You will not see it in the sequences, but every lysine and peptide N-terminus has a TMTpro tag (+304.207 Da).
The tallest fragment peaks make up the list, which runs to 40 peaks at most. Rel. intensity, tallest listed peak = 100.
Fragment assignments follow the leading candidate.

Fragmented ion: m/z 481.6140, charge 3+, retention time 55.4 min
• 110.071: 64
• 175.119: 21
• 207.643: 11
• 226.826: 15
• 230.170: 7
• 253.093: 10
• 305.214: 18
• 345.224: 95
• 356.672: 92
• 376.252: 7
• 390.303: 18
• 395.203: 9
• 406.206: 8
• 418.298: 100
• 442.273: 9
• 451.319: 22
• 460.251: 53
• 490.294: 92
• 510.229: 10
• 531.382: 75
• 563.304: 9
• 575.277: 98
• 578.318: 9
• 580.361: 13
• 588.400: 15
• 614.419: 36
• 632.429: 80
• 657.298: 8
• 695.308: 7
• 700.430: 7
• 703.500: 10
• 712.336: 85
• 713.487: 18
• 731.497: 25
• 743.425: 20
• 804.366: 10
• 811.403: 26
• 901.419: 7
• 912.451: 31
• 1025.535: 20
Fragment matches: 175.119 y1 +R; 345.224 y3 +GI; 460.251 y4 +D; 575.277 y5 +D; 712.336 y6 +H; 356.672 y6^2; 811.403 y7 +V; 406.206 y7^2; 912.451 y8 +T; 1025.535 y9 +I; 418.298 b1 +L; 531.382 b2 +I; 632.429 b3 +T; 731.497 b4 +V; 578.318 b8^2; 695.308 y6-17; 614.419 b3-18; 713.487 b4-18; 390.303 a1; 703.500 a4; 253.093 HD internal; 110.071 H immonium; 305.214 cleaved tag
Interpretation: LITVHDDGIR (prob. 99%)
PTMs: only the fixed ones | Precursor error: -0.8 ppm | Intensity explained: 79% | Backbone bonds with an ion: 9 of 9 | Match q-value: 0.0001 | From protein: Nucleic acid binding protein (Bd1395, Q6MN66) | Location: 264-273 | Neutral mass: 1441.820 Da | Residues the ladder does not order: none

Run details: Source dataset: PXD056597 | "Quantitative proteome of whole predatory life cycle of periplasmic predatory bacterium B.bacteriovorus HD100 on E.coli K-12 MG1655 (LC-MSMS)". This one is from Bdellovibrio bacteriovorus HD100. The proteins were cleaved with trypsin. The experiment used Orbitrap Fusion Lumos as its mass spectrometer.